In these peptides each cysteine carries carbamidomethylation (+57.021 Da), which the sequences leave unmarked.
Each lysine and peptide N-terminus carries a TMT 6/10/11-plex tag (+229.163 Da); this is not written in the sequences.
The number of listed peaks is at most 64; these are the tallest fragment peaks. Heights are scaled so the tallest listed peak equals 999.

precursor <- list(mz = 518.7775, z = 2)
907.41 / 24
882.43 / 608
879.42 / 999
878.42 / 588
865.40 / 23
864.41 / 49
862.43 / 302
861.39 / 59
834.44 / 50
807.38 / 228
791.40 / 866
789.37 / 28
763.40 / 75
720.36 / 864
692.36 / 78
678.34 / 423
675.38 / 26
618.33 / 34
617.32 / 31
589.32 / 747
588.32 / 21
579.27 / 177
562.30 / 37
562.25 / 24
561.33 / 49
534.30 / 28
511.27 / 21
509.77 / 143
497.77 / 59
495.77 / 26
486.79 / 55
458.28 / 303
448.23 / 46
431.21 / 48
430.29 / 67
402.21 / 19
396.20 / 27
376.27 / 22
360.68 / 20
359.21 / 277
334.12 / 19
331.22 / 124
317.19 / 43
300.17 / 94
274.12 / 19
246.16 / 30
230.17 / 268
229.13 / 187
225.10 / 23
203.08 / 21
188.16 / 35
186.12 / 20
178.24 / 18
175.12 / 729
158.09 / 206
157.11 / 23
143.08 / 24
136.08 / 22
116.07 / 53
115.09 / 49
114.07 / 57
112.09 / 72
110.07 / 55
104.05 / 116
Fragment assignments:
  104.05 imm(M)
  112.09 imm(R-NH3)
  115.09 AA-CO internal
  143.08 AA internal
  157.11 y1-H2O
  158.09 y1-NH3
  175.12 y1
  203.08 MA internal
  229.13 y2-NH3
  230.17 cleaved tag
  246.16 y2
  274.12 MAA internal
  300.17 y3-NH3
  317.19 y3
  331.22 a1
  334.12 MMA internal
  359.21 b1
  430.29 a2
  431.21 y4-NH3
  448.23 y4
  458.28 b2
  509.77 parent-H2O^2
  561.33 a3
  562.25 y5-NH3
  579.27 y5
  589.32 b3
  678.34 y6
  692.36 a4
  720.36 b4
  763.40 a5
  791.40 b5
  834.44 a6
  862.43 b6
Top candidate: EVMMAAR [confident]
Modifications: only the fixed ones | Calculated mass: 1035.5408 Da | Precursor mass error: -0.4 ppm | Explained intensity: 66% | Bonds covered: 6 of 6 | Protein match: Cytochrome c oxidase subunit 5B, mitochondrial (COX5B, A0ABI7XUB4) | Residues: 50-56 | Protein's organism: Felis catus | Neutral mass: 1035.540 Da | Stretches of unproven order: none

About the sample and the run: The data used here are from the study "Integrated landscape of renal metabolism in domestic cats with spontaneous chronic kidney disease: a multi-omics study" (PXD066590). Sample species: Felis catus. Sample details: material: kidney cortex. Cleavage enzyme: trypsin. Recorded on Orbitrap Fusion Lumos.